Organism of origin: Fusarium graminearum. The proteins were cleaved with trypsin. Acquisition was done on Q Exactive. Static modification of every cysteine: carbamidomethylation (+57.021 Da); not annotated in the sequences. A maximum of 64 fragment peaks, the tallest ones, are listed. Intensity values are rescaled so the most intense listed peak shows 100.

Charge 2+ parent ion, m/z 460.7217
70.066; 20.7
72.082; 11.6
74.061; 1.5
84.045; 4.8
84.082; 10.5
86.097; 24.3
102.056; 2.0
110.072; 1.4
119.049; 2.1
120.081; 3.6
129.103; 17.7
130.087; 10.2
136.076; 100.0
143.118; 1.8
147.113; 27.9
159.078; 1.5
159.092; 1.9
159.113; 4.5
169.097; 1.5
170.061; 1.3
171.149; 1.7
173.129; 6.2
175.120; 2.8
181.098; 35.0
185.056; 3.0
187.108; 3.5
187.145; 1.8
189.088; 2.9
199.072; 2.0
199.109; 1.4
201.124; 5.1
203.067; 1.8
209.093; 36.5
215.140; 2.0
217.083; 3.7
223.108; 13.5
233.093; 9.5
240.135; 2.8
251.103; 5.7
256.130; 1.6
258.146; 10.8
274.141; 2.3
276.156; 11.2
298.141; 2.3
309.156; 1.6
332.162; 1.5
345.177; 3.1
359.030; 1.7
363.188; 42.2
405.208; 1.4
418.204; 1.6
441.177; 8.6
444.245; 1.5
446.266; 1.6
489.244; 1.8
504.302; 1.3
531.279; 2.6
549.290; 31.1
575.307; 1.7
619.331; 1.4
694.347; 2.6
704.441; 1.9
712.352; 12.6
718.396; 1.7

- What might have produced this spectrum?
  [Gln->pyro-Glu]-QPYSVSEK
Certainty: 99%

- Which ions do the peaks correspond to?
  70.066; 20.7 imm P
72.082; 11.6 imm V
74.061; 1.5 none
84.045; 4.8 a1+
84.082; 10.5 imm K-NH3
86.097; 24.3 none
102.056; 2.0 imm E
110.072; 1.4 none
119.049; 2.1 none
120.081; 3.6 none
129.103; 17.7 y1-H2O+
130.087; 10.2 y1-NH3+
136.076; 100.0 imm Y
143.118; 1.8 none
147.113; 27.9 y1+
159.078; 1.5 none
159.092; 1.9 none
159.113; 4.5 internal SV-CO
169.097; 1.5 internal SV-H2O
170.061; 1.3 none
171.149; 1.7 none
173.129; 6.2 none
175.120; 2.8 none
181.098; 35.0 a2+
185.056; 3.0 none
187.108; 3.5 internal SV
187.145; 1.8 none
189.088; 2.9 internal SE-CO
199.072; 2.0 internal SE-H2O
199.109; 1.4 none
201.124; 5.1 none
203.067; 1.8 none
209.093; 36.5 b2+
215.140; 2.0 none
217.083; 3.7 internal SE
223.108; 13.5 internal YS-CO
233.093; 9.5 internal YS-H2O
240.135; 2.8 none
251.103; 5.7 internal YS
256.130; 1.6 internal SVS-H2O
258.146; 10.8 y2-H2O+
274.141; 2.3 internal SVS
276.156; 11.2 y2+
298.141; 2.3 none
309.156; 1.6 none
332.162; 1.5 none
345.177; 3.1 y3-H2O+
359.030; 1.7 none
363.188; 42.2 y3+
405.208; 1.4 y7++
418.204; 1.6 none
441.177; 8.6 b4-H2O+
444.245; 1.5 y4-H2O+
446.266; 1.6 none
489.244; 1.8 none
504.302; 1.3 none
531.279; 2.6 y5-H2O+
549.290; 31.1 y5+
575.307; 1.7 none
619.331; 1.4 none
694.347; 2.6 y6-H2O+
704.441; 1.9 none
712.352; 12.6 y6+
718.396; 1.7 none

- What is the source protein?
  Large ribosomal subunit protein uL4 C-terminal domain-containing protein (MDCFG202_LOCUS206396, A0A9N8NJJ1, Gibberella zeae), residues 1131 to 1138; it is shared, with other genes numbering 1.

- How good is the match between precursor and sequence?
  The error is +0.1 ppm relative to the theoretical m/z of 460.7216.

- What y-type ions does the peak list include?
  y1, y2, y3, y5, y6 and y7.